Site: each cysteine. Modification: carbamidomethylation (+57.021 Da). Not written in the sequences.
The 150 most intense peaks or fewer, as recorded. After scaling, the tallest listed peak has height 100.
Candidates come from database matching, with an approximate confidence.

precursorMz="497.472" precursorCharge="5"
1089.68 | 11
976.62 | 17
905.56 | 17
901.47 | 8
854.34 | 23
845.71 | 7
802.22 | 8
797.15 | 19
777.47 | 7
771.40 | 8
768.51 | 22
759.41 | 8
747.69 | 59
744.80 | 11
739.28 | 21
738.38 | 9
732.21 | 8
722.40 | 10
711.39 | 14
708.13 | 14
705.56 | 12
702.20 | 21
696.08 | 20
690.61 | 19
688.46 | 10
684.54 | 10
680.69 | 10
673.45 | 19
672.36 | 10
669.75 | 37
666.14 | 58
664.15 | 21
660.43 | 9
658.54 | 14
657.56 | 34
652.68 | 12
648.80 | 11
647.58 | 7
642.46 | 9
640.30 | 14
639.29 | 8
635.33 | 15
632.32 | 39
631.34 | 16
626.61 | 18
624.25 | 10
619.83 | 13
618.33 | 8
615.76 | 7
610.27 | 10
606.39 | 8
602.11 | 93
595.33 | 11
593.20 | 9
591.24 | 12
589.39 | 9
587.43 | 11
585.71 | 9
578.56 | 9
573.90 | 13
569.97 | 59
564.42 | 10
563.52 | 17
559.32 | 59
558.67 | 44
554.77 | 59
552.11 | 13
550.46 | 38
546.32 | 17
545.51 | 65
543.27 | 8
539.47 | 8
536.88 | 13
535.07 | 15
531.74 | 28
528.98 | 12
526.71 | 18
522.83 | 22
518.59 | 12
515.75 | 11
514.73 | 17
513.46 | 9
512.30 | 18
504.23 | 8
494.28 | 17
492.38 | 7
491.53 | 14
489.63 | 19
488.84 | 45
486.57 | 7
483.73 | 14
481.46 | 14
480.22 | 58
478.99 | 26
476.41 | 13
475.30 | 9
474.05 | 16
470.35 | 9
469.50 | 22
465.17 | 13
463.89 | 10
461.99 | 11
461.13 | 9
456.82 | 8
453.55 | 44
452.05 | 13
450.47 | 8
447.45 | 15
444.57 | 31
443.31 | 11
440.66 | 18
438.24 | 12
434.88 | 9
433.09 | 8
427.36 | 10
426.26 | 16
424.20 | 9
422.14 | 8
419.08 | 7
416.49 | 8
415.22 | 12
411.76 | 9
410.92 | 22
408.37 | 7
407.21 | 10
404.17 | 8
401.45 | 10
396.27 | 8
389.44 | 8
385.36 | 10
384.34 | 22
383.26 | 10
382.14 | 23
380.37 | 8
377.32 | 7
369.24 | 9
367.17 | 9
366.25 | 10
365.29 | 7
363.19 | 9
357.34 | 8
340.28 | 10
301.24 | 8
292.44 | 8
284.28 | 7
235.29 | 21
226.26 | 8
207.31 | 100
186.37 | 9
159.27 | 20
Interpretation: SFQNNWNVYKILAHVRPPTAK
Certainty: 0.99
Also possible: nothing close
PTMs: none | Formula: C115H175N33O29 | Theoretical neutral mass: 2482.3233 Da | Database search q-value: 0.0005
Peaks accounted for: 207.31: a2 | 363.19: b3 | 444.57: y12³⁺ | 453.55: y8²⁺ | 488.84: y9²⁺ | 545.51: y10²⁺ | 569.97: y15³⁺ | 591.24: b5 | 602.11: y11²⁺ | 666.14: y12²⁺ | 669.75: y17³⁺ or y6 | 747.69: y13²⁺ | 768.51: y7 | 777.47: b6 | 797.15: y14²⁺ | 905.56: y8 | 976.62: y9 | 1089.68: y10

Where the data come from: Sample: Pogona vitticeps. Protein cleavage by trypsin. Note that the instrument was Orbitrap Fusion Lumos. Fragments were measured at unit resolution, so match them within 0.5 m/z.